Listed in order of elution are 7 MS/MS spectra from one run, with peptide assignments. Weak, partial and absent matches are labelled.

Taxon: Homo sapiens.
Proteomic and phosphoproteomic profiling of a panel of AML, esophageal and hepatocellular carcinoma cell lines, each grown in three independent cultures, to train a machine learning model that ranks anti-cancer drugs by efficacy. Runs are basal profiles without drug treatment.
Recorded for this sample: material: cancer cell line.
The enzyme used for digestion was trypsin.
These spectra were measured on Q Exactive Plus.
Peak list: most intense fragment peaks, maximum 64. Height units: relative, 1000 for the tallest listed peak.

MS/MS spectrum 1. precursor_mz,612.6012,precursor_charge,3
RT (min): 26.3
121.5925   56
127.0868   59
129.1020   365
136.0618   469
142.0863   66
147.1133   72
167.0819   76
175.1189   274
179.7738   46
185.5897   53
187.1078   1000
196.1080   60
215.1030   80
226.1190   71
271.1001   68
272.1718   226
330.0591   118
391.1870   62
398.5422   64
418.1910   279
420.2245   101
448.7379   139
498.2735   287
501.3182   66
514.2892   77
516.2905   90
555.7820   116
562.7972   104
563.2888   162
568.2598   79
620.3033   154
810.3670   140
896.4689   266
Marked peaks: 147.1133 [y1] | 420.2245 [y7^2] | 896.4689 [y8] | 448.7379 [y8^2] | 498.2735 [y9^2] | 555.7820 [y10^2] | 620.3033 [y11^2] | 129.1020 [y1-H2O] | 271.1001 [b3-H3PO4]
Top candidate: S(ph)NSEVEDVGPTSHNRK - 65%; or SNS(ph)EVEDVGPTSHNRK - 20%

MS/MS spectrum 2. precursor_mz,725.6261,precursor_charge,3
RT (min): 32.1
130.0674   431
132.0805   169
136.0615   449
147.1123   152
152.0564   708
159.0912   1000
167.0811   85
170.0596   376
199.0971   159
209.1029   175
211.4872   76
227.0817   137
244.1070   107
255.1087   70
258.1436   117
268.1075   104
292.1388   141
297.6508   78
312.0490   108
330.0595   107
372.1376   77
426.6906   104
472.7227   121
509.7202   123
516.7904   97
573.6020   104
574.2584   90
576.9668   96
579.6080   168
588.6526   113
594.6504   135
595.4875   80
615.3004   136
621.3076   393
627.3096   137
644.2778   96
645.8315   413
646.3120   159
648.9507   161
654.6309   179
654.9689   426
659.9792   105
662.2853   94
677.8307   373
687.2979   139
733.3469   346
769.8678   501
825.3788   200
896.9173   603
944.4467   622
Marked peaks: 147.1123 [y1] | 646.3120 [y5] | 733.3469 [y6] | 944.4467 [y8] | 472.7227 [y8^2] | 244.1070 [b2] | 258.1436 [y2-NH3] | 769.8678 [y14-H3PO4^2] | 159.0912 [imm(W)]
Top candidate: WGS(ph)QGNRTPS(ph)PNSNEQQK - 45%; or WGS(ph)QGNRT(ph)PSPNSNEQQK - 40%

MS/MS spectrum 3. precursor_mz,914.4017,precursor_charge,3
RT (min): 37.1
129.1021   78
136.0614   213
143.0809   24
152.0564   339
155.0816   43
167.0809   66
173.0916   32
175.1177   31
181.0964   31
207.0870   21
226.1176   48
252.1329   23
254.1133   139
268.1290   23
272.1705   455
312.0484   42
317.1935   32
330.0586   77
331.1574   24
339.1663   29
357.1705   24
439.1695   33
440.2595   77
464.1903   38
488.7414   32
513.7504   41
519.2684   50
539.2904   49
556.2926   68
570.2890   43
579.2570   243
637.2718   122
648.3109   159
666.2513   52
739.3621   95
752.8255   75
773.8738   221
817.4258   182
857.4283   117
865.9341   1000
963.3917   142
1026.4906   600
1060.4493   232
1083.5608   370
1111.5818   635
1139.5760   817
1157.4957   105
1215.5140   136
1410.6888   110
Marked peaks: 175.1177 [y1] | 272.1705 [y2] | 439.1695 [y3] | 637.2718 [y5] | 666.2513 [y13^2] | 1157.4957 [y23^2] | 173.0916 [b2] | 331.1574 [b4] | 1026.4906 [b11] | 513.7504 [b11^2] | 1139.5760 [b12] | 570.2890 [b12^2] | 1410.6888 [b15] | 539.2904 [y5-H3PO4] | 752.8255 [y16-H3PO4^2] | 155.0816 [b2-H2O] | 226.1176 [b3-H2O] | 1111.5818 [a12]
Top candidate: ATASPRPSSGNIPSSPTAS(ph)GGGSPTS(ph)PR - 45%; or ATASPRPSSGNIPSSPTASGGGS(ph)PTS(ph)PR - 25%; or ATASPRPSSGNIPSSPT(ph)ASGGGSPTS(ph)PR - 15%

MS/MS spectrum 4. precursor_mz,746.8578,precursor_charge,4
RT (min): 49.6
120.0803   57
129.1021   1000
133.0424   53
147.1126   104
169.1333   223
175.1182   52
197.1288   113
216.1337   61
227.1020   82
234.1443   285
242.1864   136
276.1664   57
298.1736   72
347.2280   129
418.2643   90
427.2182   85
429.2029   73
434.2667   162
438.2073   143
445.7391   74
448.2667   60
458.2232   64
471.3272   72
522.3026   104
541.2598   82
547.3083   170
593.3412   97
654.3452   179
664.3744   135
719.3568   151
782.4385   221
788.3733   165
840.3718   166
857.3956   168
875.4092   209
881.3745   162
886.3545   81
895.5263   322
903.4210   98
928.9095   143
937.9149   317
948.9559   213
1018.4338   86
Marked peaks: 147.1126 [y1] | 234.1443 [y2] | 347.2280 [y3] | 418.2643 [y4] | 547.3083 [y5] | 719.3568 [y7] | 886.3545 [y8] | 242.1864 [b2] | 782.4385 [b7] | 895.5263 [b8] | 448.2667 [b8^2] | 129.1021 [y1-H2O] | 216.1337 [y2-H2O] | 788.3733 [y8-H3PO4] | 875.4092 [y9-H3PO4] | 438.2073 [y9-H3PO4^2] | 298.1736 [internal PVT] | 427.2182 [internal PVTE] | 458.2232 [internal TENL] | 541.2598 [internal PVTEN] | 654.3452 [internal PVTENL] | 120.0803 [imm(F)] | 133.0424 [imm(C(cam))]
Top candidate: IKPVTENLVLSSHTGFC(cam)QSS(ph)GDEALSK - 90%
Chemical formula: C124H203N34O47PS; Monoisotopic mass: 2983.3998 Da; Order not fixed by the main ion series: I1-K2, P3-N7, V9-S19, G21-D22

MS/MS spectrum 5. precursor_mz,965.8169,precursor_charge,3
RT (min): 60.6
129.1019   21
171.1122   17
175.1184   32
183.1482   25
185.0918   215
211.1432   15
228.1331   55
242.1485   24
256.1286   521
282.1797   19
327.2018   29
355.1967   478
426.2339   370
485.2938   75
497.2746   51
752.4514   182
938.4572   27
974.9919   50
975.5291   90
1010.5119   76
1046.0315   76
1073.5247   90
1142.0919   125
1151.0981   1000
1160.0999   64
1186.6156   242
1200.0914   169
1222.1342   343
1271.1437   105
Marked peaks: 175.1184 [y1] | 485.2938 [y4] | 752.4514 [y7] | 1073.5247 [y10] | 1200.0914 [y25^2] | 185.0918 [b2] | 256.1286 [b3] | 355.1967 [b4] | 426.2339 [b5] | 497.2746 [b6] | 974.9919 [y21-H3PO4^2] | 1010.5119 [y22-H3PO4^2] | 1046.0315 [y23-H3PO4^2] | 1151.0981 [y25-H3PO4^2] | 1186.6156 [y26-H3PO4^2] | 1222.1342 [y27-H3PO4^2] | 228.1331 [a3] | 327.2018 [a4] | 171.1122 [internal AV] | 183.1482 [internal PL-CO] | 211.1432 [internal PL] | 242.1485 [internal AAV] | 282.1797 [internal APL]
Top candidate: (ac)-AAAVAAPLAAGGEEAAATTSVPGS(ph)PGLPGRR - 85%
Chemical formula: C120H200N37O44P; Monoisotopic mass: 2894.4288 Da; Order not fixed by the main ion series: A1-A2, P7-V21, P22-S24, P25-L27, P28-R30

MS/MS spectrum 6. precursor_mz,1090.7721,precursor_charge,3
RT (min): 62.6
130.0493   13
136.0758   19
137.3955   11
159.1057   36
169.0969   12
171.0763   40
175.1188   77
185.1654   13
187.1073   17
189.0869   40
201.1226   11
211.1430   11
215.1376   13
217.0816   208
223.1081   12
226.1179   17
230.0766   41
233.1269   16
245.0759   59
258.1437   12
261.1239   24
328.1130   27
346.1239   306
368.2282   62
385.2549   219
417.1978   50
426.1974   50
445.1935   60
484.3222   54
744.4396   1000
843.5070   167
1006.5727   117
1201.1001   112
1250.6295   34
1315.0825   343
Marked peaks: 175.1188 [y1] | 385.2549 [y3] | 484.3222 [y4] | 744.4396 [y6] | 843.5070 [y7] | 1006.5727 [y8] | 1250.6295 [y10] | 217.0816 [b2] | 346.1239 [b3] | 445.1935 [b4] | 368.2282 [y3-NH3] | 328.1130 [b3-H2O] | 189.0869 [a2] | 417.1978 [a4] | 169.0969 [internal PA] | 211.1430 [internal PL] | 226.1179 [internal PAG] | 233.1269 [internal PY-CO] | 245.0759 [internal DE] | 261.1239 [internal PY] | 136.0758 [imm(Y)]
Top candidate: TDEVPAGGS(ph)RS(ph)EAEDEDDEDYVPYVPLR - 90%
Chemical formula: C131H198N34O60P2; Monoisotopic mass: 3269.2963 Da; Order not fixed by the main ion series: T1-D2, P5-D18, E19-D20, P23-Y24, P26-L27

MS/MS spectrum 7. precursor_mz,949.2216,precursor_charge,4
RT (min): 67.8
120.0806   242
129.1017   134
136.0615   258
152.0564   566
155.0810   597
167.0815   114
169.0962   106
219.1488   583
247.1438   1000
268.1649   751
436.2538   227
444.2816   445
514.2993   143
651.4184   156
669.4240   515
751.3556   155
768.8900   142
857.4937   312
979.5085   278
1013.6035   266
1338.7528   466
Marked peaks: nothing assigned
Top candidate: not identified